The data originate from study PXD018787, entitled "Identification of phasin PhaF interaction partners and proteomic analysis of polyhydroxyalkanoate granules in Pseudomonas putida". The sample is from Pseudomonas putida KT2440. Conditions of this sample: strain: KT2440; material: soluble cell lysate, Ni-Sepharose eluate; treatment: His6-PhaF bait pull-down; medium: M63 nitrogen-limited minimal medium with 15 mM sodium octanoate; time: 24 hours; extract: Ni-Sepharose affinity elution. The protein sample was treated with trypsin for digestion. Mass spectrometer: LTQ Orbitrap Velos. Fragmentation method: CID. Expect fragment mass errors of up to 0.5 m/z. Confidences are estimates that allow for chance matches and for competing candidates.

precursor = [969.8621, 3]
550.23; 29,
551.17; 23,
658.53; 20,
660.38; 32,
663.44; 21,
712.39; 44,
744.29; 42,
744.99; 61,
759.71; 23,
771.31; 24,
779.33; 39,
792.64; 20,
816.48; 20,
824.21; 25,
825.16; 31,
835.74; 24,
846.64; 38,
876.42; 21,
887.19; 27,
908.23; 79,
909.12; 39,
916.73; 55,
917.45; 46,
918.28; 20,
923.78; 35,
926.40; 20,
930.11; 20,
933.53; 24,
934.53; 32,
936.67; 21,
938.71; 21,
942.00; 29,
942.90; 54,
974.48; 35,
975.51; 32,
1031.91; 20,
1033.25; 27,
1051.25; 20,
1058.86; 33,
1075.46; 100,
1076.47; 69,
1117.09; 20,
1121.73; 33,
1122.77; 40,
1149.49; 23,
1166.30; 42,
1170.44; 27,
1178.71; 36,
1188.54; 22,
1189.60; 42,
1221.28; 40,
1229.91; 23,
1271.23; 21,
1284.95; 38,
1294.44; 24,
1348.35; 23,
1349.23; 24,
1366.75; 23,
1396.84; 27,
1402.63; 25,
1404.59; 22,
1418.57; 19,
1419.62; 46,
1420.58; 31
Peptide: ALHQQVDSLTKQIEKLTGASVTPISSR [almost certain, 99%]
Modifications: none | Formula: C125H215N37O42 | Monoisotopic mass: 2906.5825 Da | Explained intensity: 27% | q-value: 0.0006 | Protein match: Polyhydroxyalkanoate granule-associated protein GA2 (PP_5007, Q88D21) | Organism: Pseudomonas putida | Neutral mass: 2906.564 Da
Identified fragments: a5 = 550.23; y6 = 660.38; y8 = 846.64; y17^2 = 908.23; y9 = 917.45; y9 isotope = 918.28; y10 = 974.48; b19^2 = 1031.91; y20^2 = 1058.86; y11 = 1075.46; y11 isotope = 1076.47; y12 = 1188.54; y23^2 = 1229.91; b24-18^2 = 1271.23